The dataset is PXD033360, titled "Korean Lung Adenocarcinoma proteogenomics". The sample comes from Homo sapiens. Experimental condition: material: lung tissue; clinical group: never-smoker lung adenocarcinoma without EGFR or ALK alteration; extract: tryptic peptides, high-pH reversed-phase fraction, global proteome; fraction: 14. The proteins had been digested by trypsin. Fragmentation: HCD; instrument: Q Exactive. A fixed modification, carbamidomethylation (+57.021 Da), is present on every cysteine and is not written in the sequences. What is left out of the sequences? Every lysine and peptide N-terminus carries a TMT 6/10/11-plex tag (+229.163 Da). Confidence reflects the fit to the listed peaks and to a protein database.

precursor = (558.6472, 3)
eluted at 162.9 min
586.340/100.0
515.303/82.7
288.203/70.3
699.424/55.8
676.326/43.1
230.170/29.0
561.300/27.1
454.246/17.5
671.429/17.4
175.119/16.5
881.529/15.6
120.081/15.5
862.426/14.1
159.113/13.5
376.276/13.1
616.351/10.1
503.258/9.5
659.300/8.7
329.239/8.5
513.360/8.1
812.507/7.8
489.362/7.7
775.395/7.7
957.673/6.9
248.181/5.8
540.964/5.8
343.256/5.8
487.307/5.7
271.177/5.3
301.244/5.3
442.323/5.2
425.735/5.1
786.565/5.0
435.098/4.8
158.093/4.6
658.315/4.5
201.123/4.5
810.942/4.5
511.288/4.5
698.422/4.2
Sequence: LGDAILSVN(deam)GTDLR
Assignment confidence: 0.99
Alternative assignments: none found
Molecular formula: C69[13C]4H125N18[15N]O25
Organism: Homo sapiens
Neutral mass: 1672.920 Da
Order taken from the database: G2-D3, G10-D12
Assigned peaks: 175.119 (y1) | 288.203 (y2) | 561.300 (y5) | 676.326 (y6) | 775.395 (y7) | 862.426 (y8) | 343.256 (b1) | 515.303 (b3) | 586.340 (b4) | 699.424 (b5) | 812.507 (b6) | 158.093 (y1-NH3) | 271.177 (y2-NH3) | 658.315 (y6-H2O) | 659.300 (y6-NH3) | 881.529 (b7-H2O) | 487.307 (a3) | 671.429 (a5) | 201.123 (internal LS) | 230.170 (whole tag)